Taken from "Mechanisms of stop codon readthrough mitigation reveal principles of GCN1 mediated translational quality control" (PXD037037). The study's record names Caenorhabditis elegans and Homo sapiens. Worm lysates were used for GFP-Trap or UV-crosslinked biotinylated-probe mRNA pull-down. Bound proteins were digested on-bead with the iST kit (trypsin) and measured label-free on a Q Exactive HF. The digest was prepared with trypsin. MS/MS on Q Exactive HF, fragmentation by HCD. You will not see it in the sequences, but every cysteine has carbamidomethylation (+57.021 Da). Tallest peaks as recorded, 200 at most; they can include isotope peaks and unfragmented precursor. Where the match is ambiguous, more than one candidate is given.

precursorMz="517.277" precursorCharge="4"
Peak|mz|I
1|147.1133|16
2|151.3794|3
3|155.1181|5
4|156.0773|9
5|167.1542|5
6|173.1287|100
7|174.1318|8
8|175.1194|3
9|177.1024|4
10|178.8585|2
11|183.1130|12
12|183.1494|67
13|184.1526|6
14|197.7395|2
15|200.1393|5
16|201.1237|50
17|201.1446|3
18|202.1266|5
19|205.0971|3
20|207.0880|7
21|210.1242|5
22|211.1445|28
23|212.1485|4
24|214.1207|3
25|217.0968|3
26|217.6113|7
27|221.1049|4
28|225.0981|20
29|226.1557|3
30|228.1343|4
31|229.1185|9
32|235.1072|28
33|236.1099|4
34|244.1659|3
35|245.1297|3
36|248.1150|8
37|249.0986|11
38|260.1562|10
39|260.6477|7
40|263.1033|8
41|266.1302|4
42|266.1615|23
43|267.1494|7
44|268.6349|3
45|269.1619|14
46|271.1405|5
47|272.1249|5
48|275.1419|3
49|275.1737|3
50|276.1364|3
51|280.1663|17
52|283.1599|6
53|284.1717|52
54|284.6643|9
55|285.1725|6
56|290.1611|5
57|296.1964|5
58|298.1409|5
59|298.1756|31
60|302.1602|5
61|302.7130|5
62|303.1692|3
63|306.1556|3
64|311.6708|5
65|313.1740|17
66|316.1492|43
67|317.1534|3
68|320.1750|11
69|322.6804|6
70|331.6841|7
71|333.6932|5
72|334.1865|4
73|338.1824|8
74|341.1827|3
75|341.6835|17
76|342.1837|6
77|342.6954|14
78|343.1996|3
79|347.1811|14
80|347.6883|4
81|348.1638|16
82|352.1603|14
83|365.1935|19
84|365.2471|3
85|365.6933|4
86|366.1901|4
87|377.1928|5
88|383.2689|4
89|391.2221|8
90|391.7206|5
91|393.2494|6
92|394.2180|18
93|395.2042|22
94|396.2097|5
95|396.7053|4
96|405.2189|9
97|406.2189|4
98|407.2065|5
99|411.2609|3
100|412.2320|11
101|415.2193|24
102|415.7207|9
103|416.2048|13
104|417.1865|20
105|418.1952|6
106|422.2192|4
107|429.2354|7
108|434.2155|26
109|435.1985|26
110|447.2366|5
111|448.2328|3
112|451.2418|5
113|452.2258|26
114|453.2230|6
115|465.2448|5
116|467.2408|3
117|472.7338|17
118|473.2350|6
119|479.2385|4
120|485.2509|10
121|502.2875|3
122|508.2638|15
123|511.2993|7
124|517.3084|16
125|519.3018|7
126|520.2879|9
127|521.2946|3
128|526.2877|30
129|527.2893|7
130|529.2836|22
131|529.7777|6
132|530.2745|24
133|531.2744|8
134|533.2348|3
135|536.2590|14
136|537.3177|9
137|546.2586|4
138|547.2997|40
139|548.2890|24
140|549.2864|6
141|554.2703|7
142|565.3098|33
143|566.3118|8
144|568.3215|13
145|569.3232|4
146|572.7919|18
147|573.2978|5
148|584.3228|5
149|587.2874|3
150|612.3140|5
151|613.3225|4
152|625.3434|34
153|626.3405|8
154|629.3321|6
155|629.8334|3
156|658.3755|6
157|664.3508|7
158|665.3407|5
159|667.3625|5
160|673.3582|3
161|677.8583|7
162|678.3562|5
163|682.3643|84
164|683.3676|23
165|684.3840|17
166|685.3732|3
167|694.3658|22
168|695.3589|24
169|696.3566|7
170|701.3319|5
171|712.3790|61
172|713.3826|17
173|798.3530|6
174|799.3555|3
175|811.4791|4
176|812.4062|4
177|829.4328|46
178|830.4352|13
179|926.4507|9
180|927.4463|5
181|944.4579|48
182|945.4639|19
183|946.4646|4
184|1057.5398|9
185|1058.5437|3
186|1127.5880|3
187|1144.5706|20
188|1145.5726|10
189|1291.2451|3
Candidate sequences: {"QVHSLFPLSLDFGGGVQHK": "confident"}
Elemental formula: C95H144N26O26; Intensity explained: 75%; Backbone bonds with an ion: 17 of 18; Protein's organism: Caenorhabditis elegans; Observed mass: 2065.079 Da; Order not fixed by the main ion series: Q1-V2
Peak assignments: y1 at 147.1133 | internal-SL-CO at 173.1287 | internal-SL-CO 13C at 174.1318 | internal-FG-CO at 177.1024 | internal-SL-H2O at 183.1130 | internal-PL-CO at 183.1494 | internal-PL-CO 13C at 184.1526 | a2 at 200.1393 | internal-SL at 201.1237 | internal-SL 13C at 202.1266 | internal-FG at 205.0971 | internal-HS-H2O at 207.0880 | b2-H2O at 210.1242 | internal-PL at 211.1445 | internal-PL 13C at 212.1485 | internal-GGV at 214.1207 | b4-H2O 2+ at 217.6113 | internal-HS at 225.0981 | b2 at 228.1343 | internal-LD at 229.1185 | internal-DF-CO at 235.1072 | internal-DF-CO 13C at 236.1099 | internal-FP at 245.1297 | internal-DF at 263.1033 | y2-H2O at 266.1615 | internal-GGGV at 271.1405 | internal-PLS-H2O at 280.1663 | b5 2+ at 283.1599 | y2 at 284.1717 | y5 2+ at 284.6643 | y2 13C at 285.1725 | internal-SLD-H2O at 298.1409 | internal-PLS at 298.1756 | y6 2+ at 313.1740 | internal-SLD at 316.1492 | internal-SLD 13C at 317.1534 | internal-HSL-H2O at 320.1750 | internal-HSL at 338.1824 | y7 2+ at 341.6835 | y7 2+ 13C at 342.1837 | b3-H2O at 347.1811 | b6-H2O 2+ at 347.6883 | b3-NH3 at 348.1638 | b3 at 365.1935 | y3-H2O at 394.2180 | y3-NH3 at 395.2042 | y3-NH3 13C at 396.2097 | b7-NH3 2+ at 396.7053 | b7 2+ at 405.2189 | internal-PLSL at 411.2609 | y3 at 412.2320 | y8 2+ at 415.2193 | y8 2+ 13C at 415.7207 | internal-LSLD at 429.2354 | b4-H2O at 434.2155 | b4-NH3 at 435.1985 | b4 at 452.2258 | y9 2+ at 472.7338 | y9 2+ 13C at 473.2350 | internal-HSLF at 485.2509 | y4 at 511.2993 | internal-PLSLD at 526.2877 | internal-PLSLD 13C at 527.2893 | a5 at 537.3177 | b5-H2O at 547.2997 | b5-NH3 at 548.2890 | b5 at 565.3098 | b5 13C at 566.3118 | y5 at 568.3215 | y5 13C at 569.3232 | y11 2+ at 572.7919 | y11 2+ 13C at 573.2978 | y6 at 625.3434 | y12 2+ at 629.3321 | y12 2+ 13C at 629.8334 | y7-NH3 at 665.3407 | internal-PLSLDF at 673.3582 | y13 2+ at 677.8583 | y13 2+ 13C at 678.3562 | y7 at 682.3643 | y7 13C at 683.3676 | a6 at 684.3840 | b6-H2O at 694.3658 | b6-NH3 at 695.3589 | b6-NH3 13C at 696.3566 | b6 at 712.3790 | b6 13C at 713.3826 | y8-NH3 at 812.4062 | y8 at 829.4328 | y8 13C at 830.4352 | y9-H2O at 926.4507 | y9-H2O 13C at 927.4463 | y9 at 944.4579 | y9 13C at 945.4639 | y9 13C2 at 946.4646 | y10 at 1057.5398 | y10 13C at 1058.5437 | y11 at 1144.5706 | y11 13C at 1145.5726